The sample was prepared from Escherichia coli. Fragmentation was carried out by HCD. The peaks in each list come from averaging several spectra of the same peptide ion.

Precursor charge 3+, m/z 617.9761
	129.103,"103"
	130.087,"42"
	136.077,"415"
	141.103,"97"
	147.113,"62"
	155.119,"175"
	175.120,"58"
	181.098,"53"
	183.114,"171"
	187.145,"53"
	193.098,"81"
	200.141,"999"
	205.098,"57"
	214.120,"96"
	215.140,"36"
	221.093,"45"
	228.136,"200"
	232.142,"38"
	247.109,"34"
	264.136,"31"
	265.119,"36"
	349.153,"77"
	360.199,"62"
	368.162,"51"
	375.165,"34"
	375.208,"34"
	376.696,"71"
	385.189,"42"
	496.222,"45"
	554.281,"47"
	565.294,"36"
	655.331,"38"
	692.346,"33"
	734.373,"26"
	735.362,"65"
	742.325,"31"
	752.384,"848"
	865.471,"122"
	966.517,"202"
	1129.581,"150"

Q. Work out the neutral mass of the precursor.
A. 1850.906 Da, i.e. (m/z − 1.00728) × 3.

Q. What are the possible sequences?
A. NIFGYQYTIPTHQGRG 99%

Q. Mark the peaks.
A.
y2+: 232.14
y5+: 554.28
y6+: 655.33
y7+: 752.38
y7++: 376.70
y8+: 865.47
y9+: 966.52
y10+: 1129.58
y10++: 565.29
b2+: 228.14
b3+: 375.21
y7-H2O+: 734.37
y7-NH3+: 735.36
a2+: 200.14
internal TI-CO: 187.15
internal GY-CO: 193.10
internal FG: 205.10
internal TI: 215.14
internal GY: 221.09
internal YT-H2O: 247.11
internal YT: 265.12
internal GYQ: 349.15
internal FGY: 368.16
internal FGYQ: 496.22
imm(Y): 136.08

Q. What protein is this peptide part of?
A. Tryptophanase (tnaA, P0A853), residues 89 to 104.

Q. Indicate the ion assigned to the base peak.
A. What appears at m/z 200.141 is a2+, namely the first 2 residues (NI), charge 1+, minus CO.

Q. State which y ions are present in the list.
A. y2, y5, y6, y7, y8, y9 and y10.

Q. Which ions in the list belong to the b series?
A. b2 and b3.